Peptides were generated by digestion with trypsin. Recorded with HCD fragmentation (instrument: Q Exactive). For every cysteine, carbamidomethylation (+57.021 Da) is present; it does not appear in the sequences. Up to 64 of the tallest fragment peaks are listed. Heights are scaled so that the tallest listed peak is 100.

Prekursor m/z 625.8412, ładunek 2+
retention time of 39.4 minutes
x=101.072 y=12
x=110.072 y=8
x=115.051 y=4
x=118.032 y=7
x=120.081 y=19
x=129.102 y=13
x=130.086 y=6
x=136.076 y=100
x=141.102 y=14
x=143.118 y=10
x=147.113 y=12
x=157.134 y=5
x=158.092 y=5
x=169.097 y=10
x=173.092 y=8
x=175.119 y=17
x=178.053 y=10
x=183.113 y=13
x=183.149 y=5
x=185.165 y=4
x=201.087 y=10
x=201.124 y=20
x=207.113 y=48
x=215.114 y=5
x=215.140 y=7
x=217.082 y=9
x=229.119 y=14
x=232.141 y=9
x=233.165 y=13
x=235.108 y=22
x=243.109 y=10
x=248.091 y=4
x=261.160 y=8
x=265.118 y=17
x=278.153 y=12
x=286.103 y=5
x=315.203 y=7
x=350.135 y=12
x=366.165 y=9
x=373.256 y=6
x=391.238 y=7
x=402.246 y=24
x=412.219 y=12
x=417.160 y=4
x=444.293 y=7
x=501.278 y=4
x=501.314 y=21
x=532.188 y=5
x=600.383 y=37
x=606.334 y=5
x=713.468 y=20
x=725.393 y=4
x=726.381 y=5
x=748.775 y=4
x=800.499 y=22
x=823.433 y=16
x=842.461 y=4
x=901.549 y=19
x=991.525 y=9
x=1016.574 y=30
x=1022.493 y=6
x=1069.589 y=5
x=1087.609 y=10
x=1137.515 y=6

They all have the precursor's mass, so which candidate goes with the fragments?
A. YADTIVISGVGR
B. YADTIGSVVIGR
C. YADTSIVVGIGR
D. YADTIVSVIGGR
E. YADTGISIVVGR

C

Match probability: 99%
Fragment annotation:
ion	m/z
imm Y	136.076
y1-NH3	158.092
y1	175.119
internal SI-H2O	183.113
internal SI	201.124
a2	207.113
y2-NH3	215.114
internal DT	217.082
y2	232.141
b2	235.108
b3	350.135
y4	402.246
y5	501.314
y6	600.383
y7	713.468
y8	800.499
y9	901.549
y10	1016.574
y11	1087.609